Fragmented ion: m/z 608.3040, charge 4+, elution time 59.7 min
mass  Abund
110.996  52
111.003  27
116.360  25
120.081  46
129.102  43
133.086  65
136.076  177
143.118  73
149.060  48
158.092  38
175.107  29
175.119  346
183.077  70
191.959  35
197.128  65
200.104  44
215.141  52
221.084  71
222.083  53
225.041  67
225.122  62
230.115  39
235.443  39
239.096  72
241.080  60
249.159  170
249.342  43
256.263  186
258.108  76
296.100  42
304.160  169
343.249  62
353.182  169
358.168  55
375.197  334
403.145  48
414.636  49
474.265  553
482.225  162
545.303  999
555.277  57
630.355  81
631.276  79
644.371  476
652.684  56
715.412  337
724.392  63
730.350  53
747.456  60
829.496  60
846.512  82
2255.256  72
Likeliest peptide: ELQEMVQAQAASGEELAVAVAER at M+1
P(correct): 0.90
Mods: none
Matched intensity: 65%
Backbone bonds with an ion: 9 of 22
Protein: Retinaldehyde-binding protein 1 (RLBP1, P12271)
Organism: Homo sapiens
Precursor neutral mass: 2429.187 Da (M+1 peak)
Order taken from the database: E1-M5, Q7-L16
Assignments:
- 545.303: y5+
- 474.265: y4+
- 644.371: y6+
- 175.119: y1+
- 715.412: y7+
- 375.197: y3+
- 304.160: y2+
- 353.182: b3-H2O+
- 482.225: b4-H2O+
- 631.276: b5+
- 258.108: int QE
- 225.122: b2-H2O+
- 358.168: y3-NH3+
- 730.350: b6+
- 215.141: a2+
- 403.145: int SGEE
- 200.104: int QA
- 230.115: int AAS
- 158.092: y1-NH3+

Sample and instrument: The origin of the sample is Homo sapiens. Proteins were subjected to digestion with trypsin. MS2 fragmentation method: HCD.